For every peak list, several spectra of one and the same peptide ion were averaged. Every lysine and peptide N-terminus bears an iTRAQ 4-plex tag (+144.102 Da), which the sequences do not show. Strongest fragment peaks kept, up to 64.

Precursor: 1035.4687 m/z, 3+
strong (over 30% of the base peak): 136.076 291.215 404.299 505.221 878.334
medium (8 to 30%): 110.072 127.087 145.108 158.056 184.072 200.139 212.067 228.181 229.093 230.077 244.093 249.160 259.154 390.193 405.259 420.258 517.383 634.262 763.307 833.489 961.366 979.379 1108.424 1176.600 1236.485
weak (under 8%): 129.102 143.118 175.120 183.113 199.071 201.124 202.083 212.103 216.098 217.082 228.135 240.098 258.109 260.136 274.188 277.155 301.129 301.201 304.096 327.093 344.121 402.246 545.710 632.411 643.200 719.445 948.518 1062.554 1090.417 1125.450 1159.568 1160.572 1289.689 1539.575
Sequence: NMDEEDTEQMDGIYINNDNSDIIK (near certain)
Modified residues: only the fixed ones; Formula: C122[13C]6H202N32[15N]2O51S2; Theoretical neutral mass: 3103.3842 Da; Matched intensity: 76%; Backbone bonds with an ion: 20 of 23; Order not fixed by the main ion series: M10-G12, I13-Y14
Assignments:
291.215 → y1 +K
404.299 → y2 +I
517.383 → y3 +I
632.411 → y4 +D
719.445 → y5 +S
833.489 → y6 +N
948.518 → y7 +D
1062.554 → y8 +N
1176.600 → y9 +N
1289.689 → y10 +I
259.154 → b1 +N
390.193 → b2 +M
505.221 → b3 +D
634.262 → b4 +E
763.307 → b5 +E
878.334 → b6 +D
979.379 → b7 +T
1108.424 → b8 +E
1236.485 → b9 +Q
1539.575 → b12 +MDG
274.188 → y1-17
1159.568 → y9-17
961.366 → b7-18
1090.417 → b8-18
184.072 → int NS-18
199.071 → int DT-18
200.139 → int IN-28
202.083 → int NS
217.082 → int DT
228.135 → int IN
229.093 → int NN
230.077 → int ND
240.098 → int EQ-18
249.160 → int IY-28
258.109 → int EQ
277.155 → int IY
304.096 → int MDG
344.121 → int NND
136.076 → imm. Y
145.108 → cleaved tag
1160.572 → y9-17 M+1

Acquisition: Origin (species): Plasmodium falciparum. Fragmentation used: HCD.